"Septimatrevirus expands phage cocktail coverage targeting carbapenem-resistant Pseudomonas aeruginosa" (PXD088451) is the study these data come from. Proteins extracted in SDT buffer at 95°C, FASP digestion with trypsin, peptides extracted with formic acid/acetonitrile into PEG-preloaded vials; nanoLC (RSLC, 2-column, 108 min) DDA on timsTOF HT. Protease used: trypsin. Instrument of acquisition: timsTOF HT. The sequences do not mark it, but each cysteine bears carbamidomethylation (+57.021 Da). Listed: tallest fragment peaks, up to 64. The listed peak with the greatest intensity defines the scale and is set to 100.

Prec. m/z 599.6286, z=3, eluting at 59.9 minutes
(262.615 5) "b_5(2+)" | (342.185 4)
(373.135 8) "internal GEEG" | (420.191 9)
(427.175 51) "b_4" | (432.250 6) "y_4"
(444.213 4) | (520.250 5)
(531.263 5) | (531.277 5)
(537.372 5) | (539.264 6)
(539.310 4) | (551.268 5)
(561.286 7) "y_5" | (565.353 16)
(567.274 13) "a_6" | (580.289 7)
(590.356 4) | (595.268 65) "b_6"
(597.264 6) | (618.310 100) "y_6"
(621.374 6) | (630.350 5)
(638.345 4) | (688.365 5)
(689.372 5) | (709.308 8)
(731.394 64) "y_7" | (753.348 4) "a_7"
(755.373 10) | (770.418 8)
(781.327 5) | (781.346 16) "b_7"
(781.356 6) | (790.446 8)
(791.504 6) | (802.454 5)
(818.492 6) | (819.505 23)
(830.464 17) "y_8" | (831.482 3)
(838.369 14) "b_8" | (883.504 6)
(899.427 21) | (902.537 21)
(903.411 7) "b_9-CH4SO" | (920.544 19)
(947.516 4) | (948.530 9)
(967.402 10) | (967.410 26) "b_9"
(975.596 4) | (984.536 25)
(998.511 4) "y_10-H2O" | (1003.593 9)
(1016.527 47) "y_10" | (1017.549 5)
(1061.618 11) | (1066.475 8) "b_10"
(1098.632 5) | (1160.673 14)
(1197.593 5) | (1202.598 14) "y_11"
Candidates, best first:
1. HAAM[Oxidation]PAWGEVIGEEGVK (0.99)
Mods: oxidation on M4; Calculated monoisotopic mass: 1795.8563 Da; Intensity explained: 57%; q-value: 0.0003; Neutral mass: 1795.864 Da; Stretches of unproven order: H1-M4, E14-K17